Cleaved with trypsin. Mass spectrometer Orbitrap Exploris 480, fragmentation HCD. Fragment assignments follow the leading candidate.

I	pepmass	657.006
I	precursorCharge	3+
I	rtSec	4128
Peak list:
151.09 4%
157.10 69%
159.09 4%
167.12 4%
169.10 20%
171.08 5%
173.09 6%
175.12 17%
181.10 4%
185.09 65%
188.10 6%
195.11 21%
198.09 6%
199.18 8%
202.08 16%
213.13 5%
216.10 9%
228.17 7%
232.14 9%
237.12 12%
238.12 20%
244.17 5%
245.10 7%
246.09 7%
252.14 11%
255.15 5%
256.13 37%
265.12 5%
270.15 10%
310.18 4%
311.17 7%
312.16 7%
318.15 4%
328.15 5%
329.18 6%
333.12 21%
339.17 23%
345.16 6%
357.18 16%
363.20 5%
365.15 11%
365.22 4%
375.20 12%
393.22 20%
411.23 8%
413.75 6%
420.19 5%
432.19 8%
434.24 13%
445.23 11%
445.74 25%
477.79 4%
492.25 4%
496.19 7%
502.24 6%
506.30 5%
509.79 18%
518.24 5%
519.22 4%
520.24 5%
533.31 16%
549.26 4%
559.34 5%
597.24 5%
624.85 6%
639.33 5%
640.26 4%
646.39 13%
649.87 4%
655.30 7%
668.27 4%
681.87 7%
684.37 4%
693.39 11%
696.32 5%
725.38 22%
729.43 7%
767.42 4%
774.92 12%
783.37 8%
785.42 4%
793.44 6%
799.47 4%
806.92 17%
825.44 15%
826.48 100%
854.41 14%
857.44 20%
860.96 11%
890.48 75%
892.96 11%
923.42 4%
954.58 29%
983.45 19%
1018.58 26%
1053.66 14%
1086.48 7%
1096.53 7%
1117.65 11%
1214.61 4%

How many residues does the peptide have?
Number of residues: 18.

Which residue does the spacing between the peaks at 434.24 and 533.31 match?
The step is 99.07; valine (V) has residue mass 99.07 and matches it.

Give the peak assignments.
y8-CH4SO (826.48), y8 (890.48), a2 (157.10), b2 (185.09), b3 (256.13), y9-CH4SO (954.58), y9 (1018.58), y8^2 (445.74), b4-H2O (339.17), y13^2 (725.38), int SNM (333.12), y15^2 (857.44), b3-H2O (238.12), int PA (169.10), y9^2 (509.79), y1 (175.12), y14^2 (806.92), int SN (202.08), b4 (357.18), y5 (533.31), y15-CH4SO^2 (825.44), y10-CH4SO (1053.66), y6 (646.39), y4 (434.24), y14-CH4SO^2 (774.92), int TY-CO (237.12), int PAT-H2O (252.14), y16-CH4SO^2 (860.96), y10 (1117.65), y16^2 (892.96), int YSN (365.15), y13-CH4SO^2 (693.39), int PAT (270.15), int SNMV (432.19), y12^2 (681.87), int NM (246.09), int PM[Oxidation] (245.10), int VK (228.17), int YSNM (496.19), y7-CH4SO (729.43), b5-H2O (502.24), int AT (173.09), int NMV (345.16), y8-CH4SO^2 (413.75), a4 (329.18), y11^2 (624.85), int TY (265.12), y3 (363.20), b5 (520.24), y12-CH4SO^2 (649.87), y9-CH4SO^2 (477.79)

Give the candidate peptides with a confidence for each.
1. SPATYSNMVKPM[Oxidation]IVASTR (confident, 99%)

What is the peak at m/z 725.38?
m/z 725.38, ion y13^2, the last 13 residues (SNMVKPMIVASTR), charge 2+.

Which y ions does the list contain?
y1, y3, y4, y5, y6, y8, y9, y10, y11, y12, y13, y14, y15 and y16.

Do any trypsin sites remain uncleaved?
Missed sites: 0.